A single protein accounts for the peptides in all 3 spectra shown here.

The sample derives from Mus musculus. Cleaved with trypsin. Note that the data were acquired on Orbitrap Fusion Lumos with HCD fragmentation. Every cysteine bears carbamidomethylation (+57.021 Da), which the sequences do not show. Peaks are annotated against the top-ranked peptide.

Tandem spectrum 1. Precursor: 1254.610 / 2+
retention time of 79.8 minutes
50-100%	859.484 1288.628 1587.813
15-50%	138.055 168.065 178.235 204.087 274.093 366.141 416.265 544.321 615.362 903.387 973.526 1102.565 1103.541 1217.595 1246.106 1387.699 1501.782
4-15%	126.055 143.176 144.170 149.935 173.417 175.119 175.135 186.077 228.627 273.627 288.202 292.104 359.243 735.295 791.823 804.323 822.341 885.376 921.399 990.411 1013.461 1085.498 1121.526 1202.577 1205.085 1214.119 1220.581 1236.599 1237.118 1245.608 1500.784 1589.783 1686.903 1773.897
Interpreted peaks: y12+ = 1288.628 | y15+ = 1587.813 | y8+ = 859.484 | y13+ = 1387.699 | y11+ = 1217.595 | y4+ = 416.265 | y5+ = 544.321 | y9+ = 973.526 | prec-NH3++ = 1246.106 | y10+ = 1102.565 | y6+ = 615.362 | b10-H2O+ = 903.387 | y14+ iso1 = 1501.782 | y1+ = 175.119 | b10+ = 921.399 | b13-H2O+ = 1202.577 | y14+ = 1500.784 | b12+ = 1121.526 | b9-H2O+ = 804.323 | b13+ = 1220.581 | y24++ = 1205.085 | y17+ = 1773.897 | y3+ = 359.243 | prec-H2O++ = 1245.608 | b9+ = 822.341 | b11-H2O+ = 990.411 | y2+ = 288.202 | b8+ = 735.295 | y16+ = 1686.903
Best match: VSN[Deamidated]GAGTM[Oxidation]SVSLVADENPFAQGALR (prob. 90%)

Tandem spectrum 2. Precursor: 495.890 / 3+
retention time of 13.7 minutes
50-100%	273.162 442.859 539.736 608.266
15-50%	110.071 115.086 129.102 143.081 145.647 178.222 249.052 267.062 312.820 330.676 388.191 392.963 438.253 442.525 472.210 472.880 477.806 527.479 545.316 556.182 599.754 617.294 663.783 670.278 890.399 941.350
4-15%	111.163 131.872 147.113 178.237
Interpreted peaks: y10++ = 539.736 | y5++ = 273.162 | y11++ = 608.266 | b13++ = 670.278 | b9+ = 941.350 | y1-H2O+ = 129.102 | y6++ = 330.676 | y12-NH3++ = 663.783 | y7++ = 388.191 | a2+ = 115.086 | y8+ = 890.399 | imm. H = 110.071 | y11-NH3++ = 599.754 | y13+++ = 472.210 | y5+ = 545.316 | b2+ = 143.081 | y1+ = 147.113
Best match: AAQHGMDDDGRGQK (prob. 99%)

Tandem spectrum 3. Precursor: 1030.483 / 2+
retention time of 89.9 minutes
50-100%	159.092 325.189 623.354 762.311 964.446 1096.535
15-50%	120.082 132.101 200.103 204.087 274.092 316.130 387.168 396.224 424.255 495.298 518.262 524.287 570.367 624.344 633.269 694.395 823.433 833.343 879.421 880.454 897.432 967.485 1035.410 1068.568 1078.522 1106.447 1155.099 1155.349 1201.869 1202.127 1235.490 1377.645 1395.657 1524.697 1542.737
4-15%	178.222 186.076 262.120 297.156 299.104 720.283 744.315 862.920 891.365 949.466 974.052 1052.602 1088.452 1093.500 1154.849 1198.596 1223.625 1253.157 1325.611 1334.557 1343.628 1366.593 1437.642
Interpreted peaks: y8+ = 964.446 | b11+ = 1096.535 | b6+ = 623.354 | imm. W = 159.092 | int. QPV = 325.189 | int. PDSFWE = 762.311 | b15+ = 1542.737 | b11-H2O+ = 1078.522 | int. PVQV = 424.255 | b8+ = 823.433 | int. WE = 316.130 | b10+ = 967.485 | int. PVQVA = 495.298 | imm. F = 120.082 | b7+ = 694.395 | b5+ = 524.287 | int. PDSFW = 633.269 | b9+ = 880.454 | b2+ = 200.103 | b15-H2O+ = 1524.697 | b14+ = 1395.657 | b4+ = 396.224 | y4+ = 518.262 | b14-H2O+ = 1377.645 | int. WEA = 387.168 | y1+ = 132.101 | b10-H2O+ = 949.466 | y9+ = 1093.500 | y13+ = 1437.642 | b3+ = 297.156 | y12+ = 1366.593
Best match: AQPVQVAEGSEPDSFWEAL (prob. 99%)

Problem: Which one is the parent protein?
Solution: Gelsolin (GSN, Q3SX14, Bos taurus).

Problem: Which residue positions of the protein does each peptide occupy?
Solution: VSNGAGTMSVSLVADENPFAQGALR (252-276), AAQHGMDDDGRGQK (383-396), AQPVQVAEGSEPDSFWEAL (576-594).

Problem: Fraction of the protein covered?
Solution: 58/731 residues (8%).